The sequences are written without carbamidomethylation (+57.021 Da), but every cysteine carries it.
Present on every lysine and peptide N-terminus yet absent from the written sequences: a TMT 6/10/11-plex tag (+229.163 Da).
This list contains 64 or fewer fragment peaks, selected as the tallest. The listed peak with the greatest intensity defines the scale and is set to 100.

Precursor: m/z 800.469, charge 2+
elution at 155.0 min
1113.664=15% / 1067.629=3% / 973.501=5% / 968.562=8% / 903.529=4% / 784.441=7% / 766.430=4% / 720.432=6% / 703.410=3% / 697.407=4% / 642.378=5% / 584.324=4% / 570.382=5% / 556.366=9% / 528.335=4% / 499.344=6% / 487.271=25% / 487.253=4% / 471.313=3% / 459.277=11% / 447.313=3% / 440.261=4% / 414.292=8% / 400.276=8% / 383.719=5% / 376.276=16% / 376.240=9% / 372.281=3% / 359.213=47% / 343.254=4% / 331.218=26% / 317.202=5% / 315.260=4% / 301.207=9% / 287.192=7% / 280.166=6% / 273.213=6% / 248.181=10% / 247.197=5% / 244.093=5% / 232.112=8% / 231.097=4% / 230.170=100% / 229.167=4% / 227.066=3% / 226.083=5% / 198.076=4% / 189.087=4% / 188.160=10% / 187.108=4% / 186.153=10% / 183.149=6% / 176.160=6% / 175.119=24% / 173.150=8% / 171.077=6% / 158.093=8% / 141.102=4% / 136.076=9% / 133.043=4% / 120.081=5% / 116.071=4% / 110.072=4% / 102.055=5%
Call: EQPISIAVLGSTR (99%)
Modified residues: only the fixed ones; Monoisotopic mass: 1598.9195 Da; Intensity explained: 52%; Bond coverage: 9 of 12; Observed mass: 1598.923 Da; Order not fixed by the main ion series: L9-T12
Peak assignments:
mz,ion
102.055,E immonium
158.093,y1-NH3
175.119,y1
230.170,cleaved tag
331.218,a1
359.213,b1
459.277,a2
487.271,b2
584.324,b3
697.407,b4
703.410,y7
766.430,b5-H2O
784.441,b5
903.529,y9
968.562,b7
1067.629,b8
1113.664,y11

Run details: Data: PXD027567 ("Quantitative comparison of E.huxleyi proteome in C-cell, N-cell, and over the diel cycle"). The sample material stems from Emiliania huxleyi. Quantitative TMT proteomics of whole-cell Emiliania huxleyi proteome over a 24 hour light/dark cycle, and comparing calcifying C-cells with non-calcifying N-cells. The design samples time points across the diel cycle. The proteins underwent trypsin digestion. Which instrument and fragmentation? Q Exactive HF and HCD.